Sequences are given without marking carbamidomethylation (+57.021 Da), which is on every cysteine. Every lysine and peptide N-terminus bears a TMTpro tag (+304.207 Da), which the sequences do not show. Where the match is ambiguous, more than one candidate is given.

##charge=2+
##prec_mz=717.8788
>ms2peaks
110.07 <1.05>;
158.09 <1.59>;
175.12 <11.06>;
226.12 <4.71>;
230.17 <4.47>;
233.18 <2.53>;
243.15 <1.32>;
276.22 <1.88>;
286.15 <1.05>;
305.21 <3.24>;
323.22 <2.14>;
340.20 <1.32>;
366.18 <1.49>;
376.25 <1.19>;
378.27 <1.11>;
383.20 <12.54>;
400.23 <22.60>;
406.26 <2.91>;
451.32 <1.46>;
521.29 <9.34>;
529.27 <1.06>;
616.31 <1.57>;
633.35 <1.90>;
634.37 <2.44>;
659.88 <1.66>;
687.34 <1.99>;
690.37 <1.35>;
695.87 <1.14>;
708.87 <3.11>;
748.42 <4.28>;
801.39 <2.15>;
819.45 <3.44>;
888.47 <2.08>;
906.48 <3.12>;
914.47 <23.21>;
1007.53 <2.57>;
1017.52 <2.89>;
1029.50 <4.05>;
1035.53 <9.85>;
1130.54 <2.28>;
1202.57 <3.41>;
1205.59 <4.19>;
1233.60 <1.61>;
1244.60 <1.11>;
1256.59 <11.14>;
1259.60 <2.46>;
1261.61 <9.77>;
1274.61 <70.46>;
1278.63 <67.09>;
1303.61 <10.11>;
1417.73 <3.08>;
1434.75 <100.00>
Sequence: TDLNASEPQR, near certain, 99%
Modified residues: only the fixed ones | Molecular formula: C53[13C]7H100N16[15N]2O22 | Calculated monoisotopic mass: 1433.7435 Da | Intensity explained: 52% | Cleavages seen: 8 of 9 | Measured neutral mass: 1433.743 Da | Stretches of unproven order: P8-Q9
What each peak is: y1 (175.12); y3 (400.23); y4 (529.27); y5 (616.31); y6 (687.34); y7 (801.39); y8 (914.47); y9 (1029.50); b1 (406.26); b2 (521.29); b3 (634.37); b4 (748.42); b5 (819.45); b6 (906.48); b7 (1035.53); y1-NH3 (158.09); y2-NH3 (286.15); y3-NH3 (383.20); b6-H2O (888.47); b7-H2O (1017.52); a1 (378.27); a7 (1007.53); precursor-H2O++ (708.87); precursor (1434.75); intact tag (305.21)

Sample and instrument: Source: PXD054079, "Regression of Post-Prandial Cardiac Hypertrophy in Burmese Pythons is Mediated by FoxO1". Material from Python bivittatus was analysed. Experimental condition: material: heart ventricle tissue; mixed: pooled feeding timepoints (TMT multiplex). Enzyme: trypsin. Measured on Q Exactive HF-X. Where isotope peaks gave a fragment's charge, it was converted to its singly charged m/z.